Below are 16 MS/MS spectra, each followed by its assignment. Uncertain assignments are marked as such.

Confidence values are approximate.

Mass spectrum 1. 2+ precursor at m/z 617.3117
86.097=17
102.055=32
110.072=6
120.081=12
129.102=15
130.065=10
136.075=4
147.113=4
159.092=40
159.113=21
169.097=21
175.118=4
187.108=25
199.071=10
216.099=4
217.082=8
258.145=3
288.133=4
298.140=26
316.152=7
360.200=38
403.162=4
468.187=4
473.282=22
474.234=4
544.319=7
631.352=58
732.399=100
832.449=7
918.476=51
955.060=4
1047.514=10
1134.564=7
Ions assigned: {"175.118": "y1", "360.200": "y4", "473.282": "y5", "544.319": "y6", "631.352": "y7", "732.399": "y8", "918.476": "y9", "1047.514": "y10", "1134.564": "y11", "187.108": "b2", "316.152": "b3", "169.097": "b2-H2O", "298.140": "b3-H2O", "159.113": "a2", "199.071": "int. SE-H2O", "217.082": "int. SE", "288.133": "int. WT", "403.162": "int. SEW", "86.097": "Imm-L/I", "102.055": "Imm-E", "159.092": "Imm-W"}
First choice: VSEWTSALGAGR
How sure: confident

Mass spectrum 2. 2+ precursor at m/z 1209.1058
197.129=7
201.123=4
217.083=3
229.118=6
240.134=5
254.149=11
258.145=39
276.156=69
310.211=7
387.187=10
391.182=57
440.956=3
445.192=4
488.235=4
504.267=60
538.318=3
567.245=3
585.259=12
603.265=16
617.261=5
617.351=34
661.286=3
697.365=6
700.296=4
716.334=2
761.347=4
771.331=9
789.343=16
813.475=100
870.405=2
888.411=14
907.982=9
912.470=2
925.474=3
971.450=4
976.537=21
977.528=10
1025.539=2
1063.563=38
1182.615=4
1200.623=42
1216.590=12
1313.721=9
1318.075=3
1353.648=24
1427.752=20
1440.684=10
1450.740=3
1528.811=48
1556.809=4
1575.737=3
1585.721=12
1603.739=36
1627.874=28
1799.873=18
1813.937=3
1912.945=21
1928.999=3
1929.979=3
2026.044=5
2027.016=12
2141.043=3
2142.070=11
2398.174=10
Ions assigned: {"276.156": "y2", "391.182": "y3", "504.267": "y4", "617.351": "y5", "813.475": "y7", "976.537": "y8", "1063.563": "y9", "1200.623": "y10", "1313.721": "y11", "1427.752": "y12", "1528.811": "y13", "1627.874": "y14", "1813.937": "y15", "1928.999": "y16", "387.187": "b4", "488.235": "b5", "603.265": "b6", "789.343": "b7", "888.411": "b8", "1216.590": "b11", "1353.648": "b12", "1440.684": "b13", "1603.739": "b14", "1799.873": "b16", "1912.945": "b17", "2026.044": "b18", "2141.043": "b19", "258.145": "y2-H2O", "1182.615": "y10-H2O", "254.149": "b3-H2O", "585.259": "b6-H2O", "771.331": "b7-H2O", "870.405": "b8-H2O", "971.450": "b9-H2O", "1585.721": "b14-H2O", "761.347": "a7", "1575.737": "a14", "197.129": "int. PV", "201.123": "int. SL", "217.083": "int. DT", "229.118": "int. LD", "310.211": "int. PVI", "445.192": "int. LDTD"}
First choice: ASLDTDWVTNLHSYPVIIDEK as its M+1 isotope
How sure: confident

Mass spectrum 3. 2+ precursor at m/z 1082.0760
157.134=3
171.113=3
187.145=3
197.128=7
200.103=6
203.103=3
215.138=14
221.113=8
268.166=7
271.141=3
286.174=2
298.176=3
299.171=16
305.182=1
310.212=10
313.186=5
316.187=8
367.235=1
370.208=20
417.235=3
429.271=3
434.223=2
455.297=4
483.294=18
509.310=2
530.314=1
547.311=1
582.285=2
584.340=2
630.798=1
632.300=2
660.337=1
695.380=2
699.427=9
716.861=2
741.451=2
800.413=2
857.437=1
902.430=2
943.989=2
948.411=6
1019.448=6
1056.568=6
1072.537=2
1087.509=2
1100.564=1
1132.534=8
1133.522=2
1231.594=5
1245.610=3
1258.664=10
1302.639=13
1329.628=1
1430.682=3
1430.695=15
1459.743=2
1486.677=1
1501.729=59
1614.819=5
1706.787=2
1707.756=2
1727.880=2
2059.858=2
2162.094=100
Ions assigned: {"221.113": "y2", "171.113": "b2", "299.171": "b3", "370.208": "b4", "483.294": "b5", "584.340": "b6", "800.413": "b8", "1100.564": "b11", "1231.594": "b12", "1302.639": "b13", "1430.695": "b14", "1501.729": "b15", "1614.819": "b16", "1727.880": "b17", "203.103": "y2-H2O", "316.187": "y3-H2O", "417.235": "y4-H2O", "530.314": "y5-H2O", "716.861": "y14-NH3^2+", "695.380": "b7-H2O", "455.297": "a5", "187.145": "int. LT-CO", "197.128": "int. LT-H2O", "200.103": "int. QA", "215.138": "int. LT", "268.166": "int. ALT-H2O", "271.141": "int. AQA", "286.174": "int. ALT", "313.186": "int. QAL", "429.271": "int. LTLT"}
First choice: AVQALTESKGDMAQAILTLTT as its M+1 isotope
How sure: confident

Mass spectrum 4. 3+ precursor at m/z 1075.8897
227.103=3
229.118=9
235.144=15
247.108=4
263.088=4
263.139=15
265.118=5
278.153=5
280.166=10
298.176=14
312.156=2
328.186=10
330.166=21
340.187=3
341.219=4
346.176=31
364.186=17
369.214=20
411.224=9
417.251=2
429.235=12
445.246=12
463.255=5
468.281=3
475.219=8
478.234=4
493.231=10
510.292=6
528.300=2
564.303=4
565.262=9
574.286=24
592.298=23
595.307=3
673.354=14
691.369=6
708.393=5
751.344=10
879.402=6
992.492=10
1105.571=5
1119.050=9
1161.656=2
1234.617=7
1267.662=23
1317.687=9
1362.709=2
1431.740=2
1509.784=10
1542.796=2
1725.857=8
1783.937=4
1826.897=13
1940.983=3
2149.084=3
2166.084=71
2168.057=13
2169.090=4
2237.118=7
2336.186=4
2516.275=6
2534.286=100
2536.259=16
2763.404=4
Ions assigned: {"278.153": "y2", "478.234": "y4", "565.262": "y5", "751.344": "y6", "879.402": "y7", "992.492": "y8", "1105.571": "y9", "1234.617": "y10", "1362.709": "y11", "1509.784": "y12", "1725.857": "y14", "1826.897": "y15", "2166.084": "y18", "2237.118": "y19", "1119.050": "y19^2+", "2336.186": "y20", "2534.286": "y22", "263.139": "b2", "364.186": "b3", "463.255": "b4", "592.298": "b5", "691.369": "b6", "2516.275": "y22-H2O", "346.176": "b3-H2O", "445.246": "b4-H2O", "574.286": "b5-H2O", "673.354": "b6-H2O", "235.144": "a2", "564.303": "a5", "227.103": "int. PE", "229.118": "int. VE", "247.108": "int. YT-H2O", "265.118": "int. YT", "280.166": "int. VPT-H2O", "298.176": "int. VPT", "312.156": "int. TVE-H2O", "328.186": "int. VEV", "330.166": "int. TVE", "340.187": "int. PEI", "369.214": "int. PTVA", "411.224": "int. APEI", "429.235": "int. TVEV", "493.231": "int. YTVE", "595.307": "int. PTVAPE"}
First choice: VYTVEVPTVAPEITSEFKEILQWSAEMK as its M+1 isotope
How sure: confident

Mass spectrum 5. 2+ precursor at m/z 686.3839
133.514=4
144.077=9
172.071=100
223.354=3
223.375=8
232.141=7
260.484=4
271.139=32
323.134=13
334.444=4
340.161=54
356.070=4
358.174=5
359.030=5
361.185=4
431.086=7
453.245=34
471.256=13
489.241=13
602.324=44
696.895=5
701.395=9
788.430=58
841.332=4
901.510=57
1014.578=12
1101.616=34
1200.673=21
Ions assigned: {"232.141": "y2", "361.185": "y3", "489.241": "y4", "602.324": "y5", "701.395": "y6", "788.430": "y7", "901.510": "y8", "1101.616": "y10", "172.071": "b1", "271.139": "b2", "358.174": "b3", "471.256": "b4", "340.161": "b3-H2O", "453.245": "b4-H2O", "144.077": "a1"}
First choice: (carb)-QVSLLSVLQEGR
How sure: probable

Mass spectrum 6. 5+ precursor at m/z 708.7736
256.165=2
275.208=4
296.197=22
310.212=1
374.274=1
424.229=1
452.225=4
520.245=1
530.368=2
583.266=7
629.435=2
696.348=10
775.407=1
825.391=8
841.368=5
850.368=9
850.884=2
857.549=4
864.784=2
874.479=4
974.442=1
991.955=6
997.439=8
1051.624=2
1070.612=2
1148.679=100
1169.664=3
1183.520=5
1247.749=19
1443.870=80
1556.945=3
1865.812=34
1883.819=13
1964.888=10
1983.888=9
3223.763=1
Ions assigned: {"275.208": "y2", "374.274": "y3", "530.368": "y5", "629.435": "y6", "857.549": "y8", "1051.624": "y10", "1148.679": "y11", "1247.749": "y12", "1443.870": "y14", "1556.945": "y15", "452.225": "b4", "583.266": "b5", "696.348": "b6", "825.391": "b7", "997.439": "b9", "1183.520": "b10", "850.368": "b15^2+", "1883.819": "b17", "991.955": "b18^2+", "1169.664": "y23-H2O^2+", "841.368": "b15-H2O^2+", "1865.812": "b17-H2O", "1964.888": "b18-H2O", "424.229": "a4", "256.165": "int. VVG", "296.197": "int. PVV", "310.212": "int. VLP"}
First choice: SNLHMIEGDWKDEGSPSVLPVVPGHEVVGVVKK as its M+1 isotope
How sure: confident

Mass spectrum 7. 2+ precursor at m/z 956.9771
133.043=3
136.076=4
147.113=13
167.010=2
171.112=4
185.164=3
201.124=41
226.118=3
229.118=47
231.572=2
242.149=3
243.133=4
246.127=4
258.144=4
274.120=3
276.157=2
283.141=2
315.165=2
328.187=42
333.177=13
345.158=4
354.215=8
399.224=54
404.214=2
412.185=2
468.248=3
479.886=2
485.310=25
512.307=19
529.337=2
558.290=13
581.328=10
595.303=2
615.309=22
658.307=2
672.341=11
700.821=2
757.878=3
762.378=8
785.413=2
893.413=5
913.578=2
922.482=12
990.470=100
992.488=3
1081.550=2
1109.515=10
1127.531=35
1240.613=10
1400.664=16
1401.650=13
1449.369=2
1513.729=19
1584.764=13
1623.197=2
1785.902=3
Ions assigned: {"147.113": "y1", "276.157": "y2", "333.177": "y3", "404.214": "y4", "558.290": "y6", "615.309": "y7", "762.378": "y8", "893.413": "y9", "990.470": "y10", "1127.531": "y11", "1240.613": "y12", "700.821": "y13^2+", "1513.729": "y14", "1584.764": "y15", "229.118": "b2", "328.187": "b3", "399.224": "b4", "512.307": "b5", "672.341": "b6", "922.482": "b8", "258.144": "y2-H2O", "315.165": "y3-H2O", "1109.515": "y11-H2O", "201.124": "a2", "171.112": "int. VA", "226.118": "int. PGA", "246.127": "int. LC(cam)-CO", "274.120": "int. LC(cam)", "283.141": "int. GPGA", "345.158": "int. ALC(cam)", "412.185": "int. PGAGE", "133.043": "Imm-C(cam)"}
First choice: DIVALC(cam)IHPMFGPGAGEK as its M+1 isotope
How sure: confident

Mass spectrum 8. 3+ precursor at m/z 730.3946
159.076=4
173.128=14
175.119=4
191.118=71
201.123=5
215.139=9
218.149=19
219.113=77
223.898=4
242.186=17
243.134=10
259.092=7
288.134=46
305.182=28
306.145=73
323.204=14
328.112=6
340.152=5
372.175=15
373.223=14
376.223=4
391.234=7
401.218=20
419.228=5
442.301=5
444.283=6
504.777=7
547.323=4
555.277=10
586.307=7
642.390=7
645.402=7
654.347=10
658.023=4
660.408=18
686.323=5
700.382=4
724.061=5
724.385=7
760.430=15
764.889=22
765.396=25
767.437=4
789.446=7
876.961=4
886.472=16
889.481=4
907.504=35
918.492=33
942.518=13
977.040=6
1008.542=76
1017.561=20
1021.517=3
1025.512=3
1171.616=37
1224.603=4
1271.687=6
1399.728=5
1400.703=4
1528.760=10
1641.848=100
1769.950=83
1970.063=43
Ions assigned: {"218.149": "y2", "305.182": "y3", "376.223": "y4", "645.402": "y6", "323.204": "y6^2+", "760.430": "y7", "907.504": "y8", "1008.542": "y9", "504.777": "y9^2+", "1171.616": "y10", "586.307": "y10^2+", "1399.728": "y12", "1528.760": "y13", "764.889": "y13^2+", "1641.848": "y14", "1769.950": "y15", "1970.063": "y17", "219.113": "b2", "306.145": "b3", "419.228": "b4", "547.323": "b5", "660.408": "b6", "789.446": "b7", "918.492": "b8", "1017.561": "b9", "201.123": "y2-NH3", "889.481": "y8-H2O", "876.961": "y15-NH3^2+", "288.134": "b3-H2O", "401.218": "b4-H2O", "642.390": "b6-H2O", "191.118": "a2", "391.234": "a4", "724.061": "prec-H2O^3+", "724.385": "prec-NH3^3+", "159.076": "int. AS", "215.139": "int. IE-CO", "242.186": "int. LK", "243.134": "int. IE", "259.092": "int. EE", "372.175": "int. IEE", "442.301": "int. SLKI", "765.396": "y13^2+ isotope"}
First choice: FASLKIEEVYTFDRLASAK as its M+1 isotope
How sure: confident

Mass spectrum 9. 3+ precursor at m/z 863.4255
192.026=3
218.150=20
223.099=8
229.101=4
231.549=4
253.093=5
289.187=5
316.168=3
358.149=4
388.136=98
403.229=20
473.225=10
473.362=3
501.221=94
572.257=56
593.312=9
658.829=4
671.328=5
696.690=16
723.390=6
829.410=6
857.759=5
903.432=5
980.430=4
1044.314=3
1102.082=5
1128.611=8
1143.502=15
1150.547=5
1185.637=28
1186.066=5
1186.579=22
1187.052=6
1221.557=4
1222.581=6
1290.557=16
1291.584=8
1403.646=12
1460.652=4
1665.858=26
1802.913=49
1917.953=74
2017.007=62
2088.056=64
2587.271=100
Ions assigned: {"218.150": "y2", "289.187": "y3", "403.229": "y4", "1128.611": "y10", "1185.637": "y11", "593.312": "y11^2+", "723.390": "y13^2+", "1665.858": "y15", "1802.913": "y16", "1917.953": "y17", "2017.007": "y18", "2088.056": "y19", "388.136": "b3", "501.221": "b4", "572.257": "b5", "671.328": "b6", "980.430": "b9", "1143.502": "b10", "1290.557": "b11", "1403.646": "b12", "1460.652": "b13", "1150.547": "b20^2+", "1186.066": "b21^2+", "229.101": "a2", "473.225": "a4", "857.759": "prec-NH3^3+", "253.093": "int. DH", "316.168": "int. MLA", "358.149": "int. HGY"}
First choice: C(pyrocam)LMLAVDHGYFLGPTERLENAAK
How sure: possible

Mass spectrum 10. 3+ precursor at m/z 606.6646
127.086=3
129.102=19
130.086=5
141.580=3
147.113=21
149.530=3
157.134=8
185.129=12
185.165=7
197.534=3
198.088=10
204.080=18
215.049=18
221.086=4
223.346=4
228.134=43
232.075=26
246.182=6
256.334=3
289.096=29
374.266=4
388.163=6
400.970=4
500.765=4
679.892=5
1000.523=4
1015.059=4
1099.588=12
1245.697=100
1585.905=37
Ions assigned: {"147.113": "y1", "246.182": "y2", "1245.697": "y10", "679.892": "y11^2+", "1585.905": "y14", "232.075": "b2", "289.096": "b3", "129.102": "y1-H2O", "130.086": "y1-NH3", "204.080": "a2", "228.134": "int. LN", "388.163": "int. C(cam)GAV"}
First choice: AC(cam)GAVIPKDRLNEFVK as its M+1 isotope
How sure: probable

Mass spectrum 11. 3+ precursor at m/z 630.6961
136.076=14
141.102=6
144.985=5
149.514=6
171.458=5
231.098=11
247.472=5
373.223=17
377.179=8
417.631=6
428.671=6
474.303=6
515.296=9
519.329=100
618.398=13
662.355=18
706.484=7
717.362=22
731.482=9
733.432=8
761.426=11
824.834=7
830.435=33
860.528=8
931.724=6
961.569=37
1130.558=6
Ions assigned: {"519.329": "y4", "618.398": "y5", "731.482": "y6", "860.528": "y7", "961.569": "y8", "377.179": "b3", "717.362": "b6", "830.435": "b7", "231.098": "int. TE", "373.223": "int. PFK", "136.076": "Imm-Y"}
First choice: (carb)-GIYKDPIVTEIVPFKK
How sure: probable

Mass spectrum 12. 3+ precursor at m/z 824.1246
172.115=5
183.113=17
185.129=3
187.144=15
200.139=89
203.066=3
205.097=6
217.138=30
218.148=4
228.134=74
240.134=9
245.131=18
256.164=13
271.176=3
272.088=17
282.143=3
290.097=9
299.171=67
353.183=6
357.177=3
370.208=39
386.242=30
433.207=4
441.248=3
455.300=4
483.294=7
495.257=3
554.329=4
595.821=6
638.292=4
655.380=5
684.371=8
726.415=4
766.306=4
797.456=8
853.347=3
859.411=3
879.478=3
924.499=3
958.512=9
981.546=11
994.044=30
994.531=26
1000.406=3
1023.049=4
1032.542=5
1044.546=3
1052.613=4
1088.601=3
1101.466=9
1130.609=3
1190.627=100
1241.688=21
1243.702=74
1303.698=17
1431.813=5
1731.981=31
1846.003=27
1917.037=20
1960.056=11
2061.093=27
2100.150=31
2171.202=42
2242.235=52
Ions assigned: {"218.148": "y2", "638.292": "y6", "879.478": "y8", "1190.627": "y11", "595.821": "y11^2+", "1303.698": "y12", "1431.813": "y13", "958.512": "y18^2+", "994.044": "y19^2+", "2100.150": "y20", "2171.202": "y21", "2242.235": "y22", "228.134": "b2", "299.171": "b3", "370.208": "b4", "483.294": "b5", "554.329": "b6", "245.131": "y5-H2O^2+", "282.143": "b3-NH3", "353.183": "b4-NH3", "200.139": "a2", "271.176": "a3", "455.300": "a5", "185.129": "int. LA", "256.164": "int. LAA", "357.177": "int. VEQ", "684.371": "int. PVDKIM"}
First choice: NLAAIAAGVEQKIPVDKIMASMAK as its M+1 isotope
How sure: probable

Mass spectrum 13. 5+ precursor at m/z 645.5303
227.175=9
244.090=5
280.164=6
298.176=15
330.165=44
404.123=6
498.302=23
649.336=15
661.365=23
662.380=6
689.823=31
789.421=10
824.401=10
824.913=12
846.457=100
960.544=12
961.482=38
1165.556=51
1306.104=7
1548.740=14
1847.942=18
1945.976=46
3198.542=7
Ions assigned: {"689.823": "y11^2+", "1548.740": "y13", "824.401": "y14^2+", "1847.942": "y16", "498.302": "b4", "661.365": "b5", "789.421": "b6", "961.482": "b8", "1165.556": "b10", "244.090": "int. QD", "280.164": "int. IPS-H2O", "298.176": "int. IPS"}
First choice: VRELYQDGFGIPSLVAVHQDHTGRAWDR as its M+1 isotope
How sure: probable

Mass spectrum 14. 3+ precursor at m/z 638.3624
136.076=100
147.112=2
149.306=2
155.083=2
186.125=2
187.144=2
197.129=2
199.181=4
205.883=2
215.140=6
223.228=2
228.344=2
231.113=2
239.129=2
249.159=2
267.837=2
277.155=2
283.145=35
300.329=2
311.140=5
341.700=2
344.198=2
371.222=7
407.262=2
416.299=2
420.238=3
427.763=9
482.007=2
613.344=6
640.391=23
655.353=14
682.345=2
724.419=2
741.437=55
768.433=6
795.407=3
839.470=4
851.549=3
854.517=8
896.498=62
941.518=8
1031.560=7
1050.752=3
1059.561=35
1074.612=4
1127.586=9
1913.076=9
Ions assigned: {"147.112": "y1", "416.299": "y3", "640.391": "y5", "741.437": "y6", "371.222": "y6^2+", "854.517": "y7", "427.763": "y7^2+", "1074.612": "y9", "655.353": "b5", "768.433": "b6", "839.470": "b7", "420.238": "b7^2+", "896.498": "b8", "1059.561": "b9", "724.419": "y6-NH3", "1031.560": "a9", "1913.076": "prec", "187.144": "int. IT-CO", "197.129": "int. IT-H2O", "215.140": "int. IT", "249.159": "int. YI-CO", "277.155": "int. YI", "136.076": "Imm-Y"}
First choice: (carb)-VLRNELAGYITSHLRK
How sure: probable

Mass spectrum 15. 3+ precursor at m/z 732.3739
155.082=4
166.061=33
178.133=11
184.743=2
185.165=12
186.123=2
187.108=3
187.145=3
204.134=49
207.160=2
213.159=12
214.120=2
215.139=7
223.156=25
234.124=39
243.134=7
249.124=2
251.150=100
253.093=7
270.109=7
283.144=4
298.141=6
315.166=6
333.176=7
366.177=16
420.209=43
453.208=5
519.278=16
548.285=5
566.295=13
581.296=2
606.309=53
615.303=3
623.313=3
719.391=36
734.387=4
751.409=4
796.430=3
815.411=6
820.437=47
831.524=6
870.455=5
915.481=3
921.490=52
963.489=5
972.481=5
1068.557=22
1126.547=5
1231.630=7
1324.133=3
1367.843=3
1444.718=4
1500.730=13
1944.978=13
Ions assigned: {"204.134": "y2", "333.176": "y3", "420.209": "y4", "519.278": "y5", "606.309": "y6", "719.391": "y7", "820.437": "y8", "921.490": "y9", "1068.557": "y10", "1231.630": "y11", "1500.730": "y14", "972.481": "y18^2+", "251.150": "b2", "366.177": "b3", "453.208": "b4", "566.295": "b5", "751.409": "b7", "963.489": "b9", "1126.547": "b10", "186.123": "y2-H2O", "187.108": "y2-NH3", "315.166": "y3-H2O", "548.285": "b5-H2O", "734.387": "b7-NH3", "223.156": "a2", "155.082": "int. GP", "187.145": "int. TL-CO", "215.139": "int. TL", "249.124": "int. FT", "253.093": "int. HD", "270.109": "int. GPD"}
First choice: LHDSLKGPDYFTTLSVSEGK as its M+1 isotope
How sure: confident

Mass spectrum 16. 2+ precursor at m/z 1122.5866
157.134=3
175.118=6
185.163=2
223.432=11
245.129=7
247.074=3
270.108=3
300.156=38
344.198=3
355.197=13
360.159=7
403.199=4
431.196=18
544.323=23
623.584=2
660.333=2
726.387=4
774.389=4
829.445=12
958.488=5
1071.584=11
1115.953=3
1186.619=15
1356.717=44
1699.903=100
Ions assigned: {"175.118": "y1", "544.323": "y5", "829.445": "y8", "958.488": "y9", "1071.584": "y10", "1186.619": "y11", "1356.717": "y13", "1699.903": "y16", "300.156": "b3", "431.196": "b4", "157.134": "a2", "403.199": "a4", "245.129": "int. PF", "247.074": "int. DM", "344.198": "int. PFV", "360.159": "int. LDM"}
First choice: ALDMLPFVGLDIEGIDGNVVR as its M+1 isotope
How sure: confident

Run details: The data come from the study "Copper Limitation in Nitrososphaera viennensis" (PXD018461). Source species: Nitrososphaera viennensis EN76. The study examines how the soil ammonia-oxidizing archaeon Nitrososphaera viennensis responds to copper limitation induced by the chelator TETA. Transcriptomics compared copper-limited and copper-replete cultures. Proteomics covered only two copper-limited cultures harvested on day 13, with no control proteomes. Digestion was done with trypsin. Spectra from Q Exactive Plus. Peaks come from MaxQuant's processed lists, in which most multiply charged fragments are given as 1+.